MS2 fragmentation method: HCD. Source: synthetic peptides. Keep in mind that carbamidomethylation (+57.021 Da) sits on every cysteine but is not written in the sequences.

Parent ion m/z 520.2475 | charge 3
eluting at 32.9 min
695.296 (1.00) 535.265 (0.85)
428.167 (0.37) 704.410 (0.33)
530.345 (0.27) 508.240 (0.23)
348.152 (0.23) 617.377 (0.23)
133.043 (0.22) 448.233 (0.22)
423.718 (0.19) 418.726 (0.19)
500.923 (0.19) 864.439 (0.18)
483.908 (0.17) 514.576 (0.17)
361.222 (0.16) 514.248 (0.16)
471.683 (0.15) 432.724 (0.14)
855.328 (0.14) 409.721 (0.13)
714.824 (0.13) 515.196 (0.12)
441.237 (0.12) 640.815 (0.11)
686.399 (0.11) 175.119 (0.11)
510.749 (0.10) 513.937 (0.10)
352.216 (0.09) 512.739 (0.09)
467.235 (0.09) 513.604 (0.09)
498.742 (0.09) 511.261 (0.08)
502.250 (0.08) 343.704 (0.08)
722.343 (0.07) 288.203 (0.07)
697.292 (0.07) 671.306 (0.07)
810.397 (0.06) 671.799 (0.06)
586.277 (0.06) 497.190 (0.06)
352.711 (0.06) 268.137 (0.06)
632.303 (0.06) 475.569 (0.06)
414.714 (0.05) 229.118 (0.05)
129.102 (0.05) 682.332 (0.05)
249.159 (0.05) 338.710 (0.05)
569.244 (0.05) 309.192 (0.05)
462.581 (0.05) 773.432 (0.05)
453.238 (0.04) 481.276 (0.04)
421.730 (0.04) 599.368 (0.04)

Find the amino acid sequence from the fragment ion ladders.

The precursor ion at m/z 520.2475 carries charge 3+, so its neutral mass is 1557.721 Da.

y ions read from the C-terminal end; the starting point is water plus a proton (19.018):
y1 175.119: +156.101 = R
y2 288.203: +113.084 = L/I
y3 448.233: +160.030 = C(+57.02)
y4 535.265: +87.032 = S
y5 695.296: +160.031 = C(+57.02)
y6 855.328: +160.032 = C(+57.02)
Last y ion to MH+: 703.40 = a gap, left open

b series | from N-terminus | start H+ (1.007):
b? 530.345: +529.338 = a gap, left open
b? 617.377: +87.032 = S
b? 704.410: +87.033 = S
b? 864.439: +160.029 = C(+57.02)

Result: [529.338]SSCCSCLR, incomplete where a mass is shown. Mass does not tell L from I, so L stands for either.

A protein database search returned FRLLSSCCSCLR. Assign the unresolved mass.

FRLL weighs 529.338, for the gap of 529.338.
The whole peptide comes to 1557.721 Da, against 1557.721 measured.

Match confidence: very strong, 99%
Labelled peaks: y1 = 175.119, y2 = 288.203, y3 = 448.233, y4 = 535.265, y4++ = 268.137, y5 = 695.296, y5++ = 348.152, y6 = 855.328, y6++ = 428.167, y7++ = 471.683, y8++ = 515.196, b4 = 530.345, b5 = 617.377, b5++ = 309.192, b6 = 704.410, b6++ = 352.711, b7 = 864.439, b7++ = 432.724, b8++ = 512.739, b5-H2O = 599.368, b6-H2O = 686.399, b6-H2O++ = 343.704, b7-H2O++ = 423.718, p-H2O+++ = 514.248, p-NH3+++ = 514.576, imm. C(cam) = 133.043